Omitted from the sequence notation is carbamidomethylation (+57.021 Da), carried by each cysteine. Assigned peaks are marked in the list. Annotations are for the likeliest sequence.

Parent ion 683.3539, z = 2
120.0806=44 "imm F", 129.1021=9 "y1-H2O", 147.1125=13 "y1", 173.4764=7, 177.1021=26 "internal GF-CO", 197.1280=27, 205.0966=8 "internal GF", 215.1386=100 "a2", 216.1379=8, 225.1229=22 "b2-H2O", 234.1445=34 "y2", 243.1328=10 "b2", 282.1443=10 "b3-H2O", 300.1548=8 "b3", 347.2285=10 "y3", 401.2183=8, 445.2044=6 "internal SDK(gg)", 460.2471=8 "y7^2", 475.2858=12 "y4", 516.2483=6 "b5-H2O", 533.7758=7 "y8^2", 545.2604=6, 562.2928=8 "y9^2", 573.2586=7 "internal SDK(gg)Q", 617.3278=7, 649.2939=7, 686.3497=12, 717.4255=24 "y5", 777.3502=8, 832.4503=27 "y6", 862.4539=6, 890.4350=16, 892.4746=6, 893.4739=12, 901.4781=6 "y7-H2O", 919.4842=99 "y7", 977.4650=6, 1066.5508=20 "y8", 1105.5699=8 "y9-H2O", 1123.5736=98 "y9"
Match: EIGFSDK(gg)QISK, probability 0.99
Modified residues: a diglycine remnant of ubiquitin on K7 | Calculated mass: 1364.6936 Da | Intensity explained: 82% | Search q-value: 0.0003 | Protein: Carbamoyl-phosphate synthase [ammonia], mitochondrial (Cps1, Q8C196) | Position in protein: 909-919 | Measured neutral mass: 1364.693 Da

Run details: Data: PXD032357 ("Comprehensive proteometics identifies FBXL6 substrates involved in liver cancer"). The sample was taken from Mus musculus. The sample: material: liver tissue; health: tumour-adjacent tissue. Enzyme: trypsin. Fragmentation was carried out by HCD, with Orbitrap Fusion as the instrument.